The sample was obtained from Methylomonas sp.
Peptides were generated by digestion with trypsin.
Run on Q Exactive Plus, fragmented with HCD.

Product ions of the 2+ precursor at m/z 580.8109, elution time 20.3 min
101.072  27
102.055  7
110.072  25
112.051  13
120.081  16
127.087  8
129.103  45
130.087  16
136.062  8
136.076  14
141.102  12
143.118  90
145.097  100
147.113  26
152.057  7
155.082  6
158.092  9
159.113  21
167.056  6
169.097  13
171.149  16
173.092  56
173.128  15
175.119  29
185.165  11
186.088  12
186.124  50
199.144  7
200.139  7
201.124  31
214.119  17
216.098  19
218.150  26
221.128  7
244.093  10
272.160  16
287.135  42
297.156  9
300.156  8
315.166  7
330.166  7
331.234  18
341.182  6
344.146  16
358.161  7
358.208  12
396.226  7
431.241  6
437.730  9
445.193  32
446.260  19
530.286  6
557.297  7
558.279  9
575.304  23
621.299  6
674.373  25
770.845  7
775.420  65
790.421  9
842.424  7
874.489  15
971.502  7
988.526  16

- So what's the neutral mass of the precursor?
  1159.607 Da, where the mass equals 2 times (m/z − 1.00728).

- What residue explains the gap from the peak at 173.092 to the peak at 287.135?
  That is a gap of 114.043, so it matches asparagine (N) (residue mass 114.043).

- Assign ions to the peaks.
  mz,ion
147.113,y1 +K
218.150,y2 +A
331.234,y3 +I
446.260,y4 +D
575.304,y5 +E
674.373,y6 +V
775.420,y7 +T
874.489,y8 +V
988.526,y9 +N
530.286,y10^2+ +A
173.092,b2 +TA
287.135,b3 +N
129.103,y1-H2O
130.087,y1-NH3
200.139,y2-H2O
201.124,y2-NH3
557.297,y5-H2O
558.279,y5-NH3
971.502,y9-NH3
155.082,b2-H2O
145.097,a2
158.092,int. AN-CO
186.088,int. AN
186.124,int. NV-CO
214.119,int. NV
297.156,int. NVT-H2O
300.156,int. DIA
315.166,int. NVT
330.166,int. TVE
344.146,int. VED
358.161,int. EDI
445.193,int. TVED
102.055,imm(E)

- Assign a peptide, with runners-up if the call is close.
  TANVTVEDIAK
Certainty: secure

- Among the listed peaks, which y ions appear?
  y1, y2, y3, y4, y5, y6, y7, y8, y9 and y10.

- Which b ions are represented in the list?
  b2 and b3.

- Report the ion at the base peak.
  The signal at m/z 145.097 corresponds to a2, namely the first 2 residues (TA), charge 1+, minus CO.

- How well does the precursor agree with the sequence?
  m/z (calc) = 580.8115; error = -1.1 ppm.